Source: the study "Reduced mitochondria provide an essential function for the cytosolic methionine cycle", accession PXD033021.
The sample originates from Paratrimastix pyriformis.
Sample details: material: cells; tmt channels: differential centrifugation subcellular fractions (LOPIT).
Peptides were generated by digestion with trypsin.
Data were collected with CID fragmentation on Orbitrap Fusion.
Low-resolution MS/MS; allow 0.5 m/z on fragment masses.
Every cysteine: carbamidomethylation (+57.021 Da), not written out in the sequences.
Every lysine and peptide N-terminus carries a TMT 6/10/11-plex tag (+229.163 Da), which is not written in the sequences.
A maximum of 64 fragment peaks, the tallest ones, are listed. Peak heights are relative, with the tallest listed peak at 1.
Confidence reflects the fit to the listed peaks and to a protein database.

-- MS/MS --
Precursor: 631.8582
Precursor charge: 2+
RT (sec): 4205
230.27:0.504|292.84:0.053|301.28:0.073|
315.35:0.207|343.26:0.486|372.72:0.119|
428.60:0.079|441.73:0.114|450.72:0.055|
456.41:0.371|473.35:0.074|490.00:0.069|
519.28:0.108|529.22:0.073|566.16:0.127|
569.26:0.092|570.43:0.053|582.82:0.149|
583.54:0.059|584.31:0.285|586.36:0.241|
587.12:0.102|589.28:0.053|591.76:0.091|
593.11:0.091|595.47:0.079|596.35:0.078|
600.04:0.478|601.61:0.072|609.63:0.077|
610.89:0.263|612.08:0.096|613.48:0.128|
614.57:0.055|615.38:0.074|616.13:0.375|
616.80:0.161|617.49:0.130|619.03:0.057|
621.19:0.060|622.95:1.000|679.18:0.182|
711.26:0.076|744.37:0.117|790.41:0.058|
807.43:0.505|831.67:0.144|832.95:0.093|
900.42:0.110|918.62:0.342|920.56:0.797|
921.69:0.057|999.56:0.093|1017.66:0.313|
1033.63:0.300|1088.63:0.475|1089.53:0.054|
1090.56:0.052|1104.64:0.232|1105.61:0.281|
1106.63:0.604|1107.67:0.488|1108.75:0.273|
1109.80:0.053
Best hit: LLQCSSVAR
Confidence: confident, 99%
Lower-ranked matches: nothing close
PTMs: only the fixed ones | Theoretical neutral mass: 1261.7015 Da | Intensity explained: 42% | Taxon: Paratrimastix pyriformis | Observed mass: 1261.702 Da | Order not shown by the fragments: none
Ion assignments: 315.35 (a1) | 343.26 (b1) | 456.41 (b2) | 519.28 (y5) | 584.31 (b3) | 622.95 (precursor-H2O++) | 744.37 (b4) | 790.41 (y7-NH3) | 807.43 (y7) | 918.62 (b6) | 920.56 (y8) | 921.69 (y8 isotope) | 999.56 (b7-H2O) | 1017.66 (b7) | 1088.63 (b8) | 1089.53 (b8 isotope)